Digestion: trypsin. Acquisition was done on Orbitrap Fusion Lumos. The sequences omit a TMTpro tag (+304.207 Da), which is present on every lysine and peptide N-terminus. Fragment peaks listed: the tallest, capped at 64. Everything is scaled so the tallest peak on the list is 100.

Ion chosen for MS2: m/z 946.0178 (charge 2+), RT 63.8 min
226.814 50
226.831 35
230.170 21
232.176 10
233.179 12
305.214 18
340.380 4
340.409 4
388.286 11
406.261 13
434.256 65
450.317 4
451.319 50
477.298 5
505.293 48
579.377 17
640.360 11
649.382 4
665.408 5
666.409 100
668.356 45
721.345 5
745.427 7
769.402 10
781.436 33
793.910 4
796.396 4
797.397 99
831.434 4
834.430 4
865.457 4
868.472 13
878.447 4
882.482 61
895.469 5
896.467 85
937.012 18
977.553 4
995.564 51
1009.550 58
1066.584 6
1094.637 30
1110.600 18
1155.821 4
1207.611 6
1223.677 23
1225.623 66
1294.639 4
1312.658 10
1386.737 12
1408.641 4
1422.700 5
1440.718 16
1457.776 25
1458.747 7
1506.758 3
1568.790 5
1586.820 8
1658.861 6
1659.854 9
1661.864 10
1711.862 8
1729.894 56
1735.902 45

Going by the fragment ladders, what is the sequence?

In neutral form, the 2+ precursor at m/z 946.0178 has a mass of 1890.021 Da.

y ions read from the C-terminal end; the starting point is water plus a proton (19.018):
y1 451.319: +432.301 = K(+304.21)
y2 579.377: +128.058 = Q
y3 666.409: +87.032 = S
y4 781.436: +115.027 = D
y5 882.482: +101.046 = T
y6 995.564: +113.082 = L/I
y7 1094.637: +99.073 = V
y8 1223.677: +129.040 = E
y9 1386.737: +163.060 = Y
y10 1457.776: +71.039 = A
Subtracting the last y ion from MH+: 433.25 = E with the terminal +304.21

Beginning at a proton (1.007), read the b ions from the N-terminus:
b1 434.256: +433.249 = E with the terminal +304.21
b2 505.293: +71.037 = A
b3 668.356: +163.063 = Y
b4 797.397: +129.041 = E
b5 896.467: +99.070 = V
b6 1009.550: +113.083 = L/I
b7 1110.600: +101.050 = T
b8 1225.623: +115.023 = D
b9 1312.658: +87.035 = S
b10 1440.718: +128.060 = Q
Remainder from the last b ion to MH+ minus water: 432.30 = K(+304.21)

Result: EAYEVLTDSQK, 1890.023 Da (calculated). Telling L from I takes more than these masses.

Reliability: 99%
Explained peaks:
451.319: y1+
579.377: y2+
666.409: y3+
781.436: y4+
882.482: y5+
995.564: y6+
1094.637: y7+
1223.677: y8+
1386.737: y9+
1457.776: y10+
434.256: b1+
505.293: b2+
668.356: b3+
797.397: b4+
896.467: b5+
1009.550: b6+
1110.600: b7+
1225.623: b8+
1312.658: b9+
1440.718: b10+
649.382: y3-NH3+
865.457: y5-NH3+
977.553: y6-H2O+
1207.611: b8-H2O+
1294.639: b9-H2O+
1422.700: b10-H2O+
406.261: a1+
477.298: a2+
640.360: a3+
769.402: a4+
868.472: a5+
937.012: prec-H2O++
305.214: whole tag